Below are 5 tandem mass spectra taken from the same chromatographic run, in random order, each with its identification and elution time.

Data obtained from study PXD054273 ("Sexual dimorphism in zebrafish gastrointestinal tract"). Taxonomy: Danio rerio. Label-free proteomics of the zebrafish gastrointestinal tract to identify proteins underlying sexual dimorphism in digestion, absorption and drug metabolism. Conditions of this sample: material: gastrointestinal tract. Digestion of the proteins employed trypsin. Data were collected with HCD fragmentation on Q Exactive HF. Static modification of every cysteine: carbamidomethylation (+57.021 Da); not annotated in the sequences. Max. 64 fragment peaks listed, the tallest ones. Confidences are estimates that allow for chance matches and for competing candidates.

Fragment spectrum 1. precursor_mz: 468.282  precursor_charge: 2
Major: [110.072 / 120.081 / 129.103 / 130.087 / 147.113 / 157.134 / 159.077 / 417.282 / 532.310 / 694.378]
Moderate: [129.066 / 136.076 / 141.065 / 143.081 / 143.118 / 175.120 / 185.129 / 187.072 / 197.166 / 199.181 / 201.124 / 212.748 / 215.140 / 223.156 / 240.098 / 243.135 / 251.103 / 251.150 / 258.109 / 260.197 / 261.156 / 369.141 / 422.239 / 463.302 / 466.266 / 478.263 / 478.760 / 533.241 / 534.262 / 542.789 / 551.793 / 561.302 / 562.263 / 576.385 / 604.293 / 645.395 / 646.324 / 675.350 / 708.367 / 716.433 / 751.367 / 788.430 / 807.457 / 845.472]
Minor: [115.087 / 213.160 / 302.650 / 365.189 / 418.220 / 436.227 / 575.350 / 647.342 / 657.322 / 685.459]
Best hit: KIIDFATK
P(correct): 98%
Peaks accounted for:
- 120.081: F immonium
- 129.103: y1-H2O
- 130.087: y1-NH3
- 147.113: y1
- 466.266: y4
- 694.378: y6
- 807.457: y7
Eluted at 21.9 min

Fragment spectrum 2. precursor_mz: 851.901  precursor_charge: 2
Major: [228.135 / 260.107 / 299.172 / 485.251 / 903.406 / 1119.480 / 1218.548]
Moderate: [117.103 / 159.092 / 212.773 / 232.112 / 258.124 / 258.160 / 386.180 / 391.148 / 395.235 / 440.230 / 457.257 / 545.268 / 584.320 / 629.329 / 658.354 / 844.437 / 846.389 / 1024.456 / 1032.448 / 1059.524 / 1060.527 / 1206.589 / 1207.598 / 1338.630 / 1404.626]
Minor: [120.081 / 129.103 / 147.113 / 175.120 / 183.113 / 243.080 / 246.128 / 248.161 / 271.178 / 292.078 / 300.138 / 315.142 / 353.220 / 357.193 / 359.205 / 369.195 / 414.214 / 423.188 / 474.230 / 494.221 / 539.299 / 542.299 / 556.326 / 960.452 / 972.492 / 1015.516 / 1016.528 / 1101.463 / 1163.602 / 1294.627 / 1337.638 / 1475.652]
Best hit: GAVAWVSEGGCSFFTK
P(correct): 99%
Peaks accounted for:
- 120.081: F immonium
- 129.103: y1-H2O
- 147.113: y1
- 159.092: W immonium
- 228.135: b3
- 248.161: y2
- 258.124: internal AW
- 271.178: a4
- 299.172: b4
- 357.193: internal VAW
- 457.257: a5
- 485.251: b5
- 542.299: y4
- 556.326: a6
- 584.320: b6
- 629.329: y5
- 846.389: y7
- 903.406: y8
- 1032.448: y9
- 1101.463: y10-H2O
- 1119.480: y10
- 1218.548: y11
- 1404.626: y12
Eluted at 70.8 min

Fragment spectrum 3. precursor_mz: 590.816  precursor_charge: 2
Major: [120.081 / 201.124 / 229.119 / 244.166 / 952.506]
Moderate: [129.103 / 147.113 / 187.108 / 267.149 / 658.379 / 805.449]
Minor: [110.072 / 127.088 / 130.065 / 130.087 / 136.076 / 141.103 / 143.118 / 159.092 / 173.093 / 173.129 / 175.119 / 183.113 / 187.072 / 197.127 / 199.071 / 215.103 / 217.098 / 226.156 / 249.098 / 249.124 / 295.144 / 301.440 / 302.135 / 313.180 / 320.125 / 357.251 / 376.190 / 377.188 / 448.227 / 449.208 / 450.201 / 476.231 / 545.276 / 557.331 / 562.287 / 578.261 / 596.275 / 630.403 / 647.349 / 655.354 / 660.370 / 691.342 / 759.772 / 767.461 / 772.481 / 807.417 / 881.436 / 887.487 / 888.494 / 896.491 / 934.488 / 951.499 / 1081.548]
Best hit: VEFFTAEIPK
P(correct): 99%
Peaks accounted for:
- 120.081: F immonium
- 129.103: y1-H2O
- 130.087: y1-NH3
- 147.113: y1
- 173.093: internal TA
- 201.124: a2
- 226.156: y2-H2O
- 229.119: b2
- 244.166: y2
- 249.124: internal FT
- 267.149: internal FF-CO
- 295.144: internal FF
- 302.135: internal TAE
- 357.251: y3
- 376.190: b3
- 557.331: y5
- 658.379: y6
- 805.449: y7
Eluted at 65.6 min

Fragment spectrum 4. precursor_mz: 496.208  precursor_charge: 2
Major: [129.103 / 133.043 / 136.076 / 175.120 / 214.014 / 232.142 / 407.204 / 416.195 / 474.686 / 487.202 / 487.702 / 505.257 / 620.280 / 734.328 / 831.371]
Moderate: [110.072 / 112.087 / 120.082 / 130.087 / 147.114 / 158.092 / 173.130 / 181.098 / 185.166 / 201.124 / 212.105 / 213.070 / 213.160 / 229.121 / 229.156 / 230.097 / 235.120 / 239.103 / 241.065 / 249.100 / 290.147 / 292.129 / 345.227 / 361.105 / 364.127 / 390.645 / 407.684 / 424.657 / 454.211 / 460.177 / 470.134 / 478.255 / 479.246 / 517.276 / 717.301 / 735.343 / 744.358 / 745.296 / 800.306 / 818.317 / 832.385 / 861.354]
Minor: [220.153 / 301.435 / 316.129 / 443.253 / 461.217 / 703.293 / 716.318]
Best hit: CPNDCLGR
P(correct): 99%
Peaks accounted for:
- 112.087: R-NH3 immonium
- 133.043: a1
- 158.092: y1-NH3
- 175.120: y1
- 212.105: internal PN
- 230.097: a2
- 232.142: y2
- 345.227: y3
- 407.684: y7-NH3^2+
- 416.195: y7^2+
- 470.134: b4-NH3
- 487.202: precursor-H2O^2+
- 487.702: precursor-NH3^2+
- 505.257: y4
- 620.280: y5
- 716.318: y6-H2O
- 717.301: y6-NH3
- 734.328: y6
- 831.371: y7
Eluted at 9.7 min

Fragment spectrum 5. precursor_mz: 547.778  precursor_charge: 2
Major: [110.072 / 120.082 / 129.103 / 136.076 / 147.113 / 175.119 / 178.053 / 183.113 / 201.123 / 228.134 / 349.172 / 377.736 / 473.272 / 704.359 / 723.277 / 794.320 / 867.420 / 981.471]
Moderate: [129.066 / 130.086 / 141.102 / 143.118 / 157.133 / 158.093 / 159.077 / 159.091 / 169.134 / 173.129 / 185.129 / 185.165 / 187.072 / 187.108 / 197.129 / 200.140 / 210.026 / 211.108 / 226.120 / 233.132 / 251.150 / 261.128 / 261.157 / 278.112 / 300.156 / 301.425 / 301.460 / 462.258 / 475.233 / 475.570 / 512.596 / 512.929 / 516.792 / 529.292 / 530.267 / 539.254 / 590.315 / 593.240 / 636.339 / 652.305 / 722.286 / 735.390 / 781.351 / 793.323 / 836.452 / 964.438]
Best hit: LNYNQISDK
P(correct): 99%
Peaks accounted for:
- 129.103: y1-H2O
- 130.086: y1-NH3
- 136.076: Y immonium
- 147.113: y1
- 200.140: a2
- 211.108: b2-NH3
- 228.134: b2
- 349.172: y3
- 462.258: y4
- 590.315: y5
- 704.359: y6
- 867.420: y7
- 964.438: y8-NH3
- 981.471: y8
Eluted at 20.6 min